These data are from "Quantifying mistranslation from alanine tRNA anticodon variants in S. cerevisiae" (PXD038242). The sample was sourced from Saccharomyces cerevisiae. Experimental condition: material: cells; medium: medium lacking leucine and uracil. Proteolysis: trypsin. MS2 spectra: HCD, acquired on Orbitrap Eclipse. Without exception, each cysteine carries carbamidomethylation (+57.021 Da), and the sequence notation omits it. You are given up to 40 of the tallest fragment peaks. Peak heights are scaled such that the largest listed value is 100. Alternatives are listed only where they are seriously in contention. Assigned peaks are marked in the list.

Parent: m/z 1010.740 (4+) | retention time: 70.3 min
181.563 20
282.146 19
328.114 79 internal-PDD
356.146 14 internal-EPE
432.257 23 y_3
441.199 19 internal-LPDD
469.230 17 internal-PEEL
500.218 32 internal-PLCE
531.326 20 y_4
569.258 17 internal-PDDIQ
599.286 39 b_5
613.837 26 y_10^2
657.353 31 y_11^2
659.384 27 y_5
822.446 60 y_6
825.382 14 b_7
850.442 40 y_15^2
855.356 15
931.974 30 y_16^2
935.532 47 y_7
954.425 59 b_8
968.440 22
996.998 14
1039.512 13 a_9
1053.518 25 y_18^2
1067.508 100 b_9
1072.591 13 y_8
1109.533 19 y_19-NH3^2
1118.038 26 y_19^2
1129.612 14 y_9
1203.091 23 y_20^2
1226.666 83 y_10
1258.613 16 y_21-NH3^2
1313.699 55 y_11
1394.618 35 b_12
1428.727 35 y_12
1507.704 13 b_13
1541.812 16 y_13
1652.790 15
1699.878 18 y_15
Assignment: VPLCEPEELPDDIQK[Acetyl]ENEYGTLDSPGHLYQVK[Acetyl]SR
Probability correct: 90%
Runners-up: nothing close
Elemental formula: C176H271N45O62S | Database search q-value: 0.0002 | Protein's organism: Saccharomyces cerevisiae | Neutral mass: 4038.931 Da | Order not shown by the fragments: V1-E5, P6-E7, P10-D12, N17-E18, G20-T21, K32-R34